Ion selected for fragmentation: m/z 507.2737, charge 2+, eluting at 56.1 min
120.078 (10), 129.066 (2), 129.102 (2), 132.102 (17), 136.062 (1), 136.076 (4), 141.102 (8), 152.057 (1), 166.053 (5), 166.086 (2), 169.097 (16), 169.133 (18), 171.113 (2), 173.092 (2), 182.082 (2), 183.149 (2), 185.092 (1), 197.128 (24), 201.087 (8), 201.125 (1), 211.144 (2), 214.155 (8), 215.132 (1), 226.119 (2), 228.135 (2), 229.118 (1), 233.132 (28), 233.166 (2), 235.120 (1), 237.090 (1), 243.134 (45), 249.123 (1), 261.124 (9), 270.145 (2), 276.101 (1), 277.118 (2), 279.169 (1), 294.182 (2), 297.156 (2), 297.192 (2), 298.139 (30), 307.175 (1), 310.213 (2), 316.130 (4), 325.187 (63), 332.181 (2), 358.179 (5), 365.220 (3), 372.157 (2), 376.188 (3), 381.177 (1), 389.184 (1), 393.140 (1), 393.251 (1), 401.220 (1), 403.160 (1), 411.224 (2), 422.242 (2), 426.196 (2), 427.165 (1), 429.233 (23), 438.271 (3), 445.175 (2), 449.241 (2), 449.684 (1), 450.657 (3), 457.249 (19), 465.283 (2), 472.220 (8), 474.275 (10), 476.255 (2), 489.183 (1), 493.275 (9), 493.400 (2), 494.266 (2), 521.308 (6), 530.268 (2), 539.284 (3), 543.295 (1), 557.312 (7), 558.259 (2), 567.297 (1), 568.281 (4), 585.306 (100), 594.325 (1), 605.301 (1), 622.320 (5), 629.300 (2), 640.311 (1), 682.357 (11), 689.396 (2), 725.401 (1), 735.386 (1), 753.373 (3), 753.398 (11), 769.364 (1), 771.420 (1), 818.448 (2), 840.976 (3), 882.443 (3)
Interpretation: M[+15.9949]LPVQPAEL (99%)
PTMs: oxidation on M1 | Theoretical neutral mass: 1012.5263 Da | Bonds covered: 7 of 8 | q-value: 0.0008 | Protein's organism: Homo sapiens
Interpreted peaks: b5 at 585.306; PVQ internal at 325.187; y2-H2O at 243.134; PAE internal at 298.139; a2 at 233.132; b2-CH4SO at 197.128; y4 at 429.233; b4 at 457.249; y1 at 132.102; PA internal at 169.097; b6 at 682.357; b7 at 753.398; b2 at 261.124; PVQPA internal at 493.275; AE internal at 201.087; PA-CO internal at 141.102; a5 at 557.312; b5-CH4SO at 521.308; PVQPAE internal at 622.320; b3 at 358.179; b5-NH3 at 568.281; b8 at 882.443; y5-H2O at 539.284; LPVQ internal at 438.271; PVQP internal at 422.242; b7-CH4SO at 689.396; y4-H2O at 411.224; y3 at 332.181; QPA internal at 297.156; VQ internal at 228.135; AE-CO internal at 173.092; LP internal at 211.144; LP-CO internal at 183.149; QP internal at 226.119; b3-CH4SO at 294.182; QPAE internal at 426.196; LPV internal at 310.213; b5-H2O at 567.297; b4-CH4SO at 393.251; a7 at 725.401; b7-H2O at 735.386

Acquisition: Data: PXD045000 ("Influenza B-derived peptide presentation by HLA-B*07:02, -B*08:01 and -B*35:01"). Origin (species): Homo sapiens. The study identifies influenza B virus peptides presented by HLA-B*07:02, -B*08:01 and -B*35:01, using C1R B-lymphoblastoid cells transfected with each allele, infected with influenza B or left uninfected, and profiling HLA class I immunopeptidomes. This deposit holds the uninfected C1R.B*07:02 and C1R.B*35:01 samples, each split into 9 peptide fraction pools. Conditions of this sample: strain: C1R.B*35:01; material: B-lymphoblastoid cells; genotype: transfected with HLA-B*35:01; treatment: uninfected; extract: HLA class I peptides immunopurified with W6/32 antibody; fraction: pool 1. Proteolytic digestion was not part of the sample preparation. Mass spectrometer: Q Exactive.